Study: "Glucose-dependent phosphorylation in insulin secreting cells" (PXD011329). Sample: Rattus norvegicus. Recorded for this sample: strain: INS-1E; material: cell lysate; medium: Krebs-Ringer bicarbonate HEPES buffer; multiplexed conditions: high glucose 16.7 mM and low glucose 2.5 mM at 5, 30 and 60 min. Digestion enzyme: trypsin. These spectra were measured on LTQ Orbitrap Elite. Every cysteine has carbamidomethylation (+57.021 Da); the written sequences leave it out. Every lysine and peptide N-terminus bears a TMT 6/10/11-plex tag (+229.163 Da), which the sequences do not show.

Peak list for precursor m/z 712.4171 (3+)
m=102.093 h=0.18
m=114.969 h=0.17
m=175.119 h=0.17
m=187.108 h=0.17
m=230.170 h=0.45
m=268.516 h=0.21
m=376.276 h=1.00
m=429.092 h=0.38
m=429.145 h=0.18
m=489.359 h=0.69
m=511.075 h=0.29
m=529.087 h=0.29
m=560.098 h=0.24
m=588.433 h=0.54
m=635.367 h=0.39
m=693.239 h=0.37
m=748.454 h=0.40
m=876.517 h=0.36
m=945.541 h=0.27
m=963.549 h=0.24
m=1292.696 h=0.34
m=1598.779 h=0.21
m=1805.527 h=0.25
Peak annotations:
y1 +K	376.276
y2 +I	489.359
y3 +V	588.433
b3 +YEI	635.367
b4 +L	748.454
b5 +Q	876.517
b6 +S	963.549
b9 +VDD	1292.696
b6-H2O	945.541
int(SV)	187.108
Possible identities:
1. YEILQSVDDAAIVIK (99%)
Mods: only the fixed ones | Matched intensity: 57% | Cleavages seen: 8 of 14 | Source protein: Interleukin enhancer-binding factor 3 (Ilf3, Q9JIL3) | Location: 144-158 | Species: Rattus norvegicus | Observed mass: 2134.229 Da | Order not shown by the fragments: Y1-I3, V7-D9, A10-I12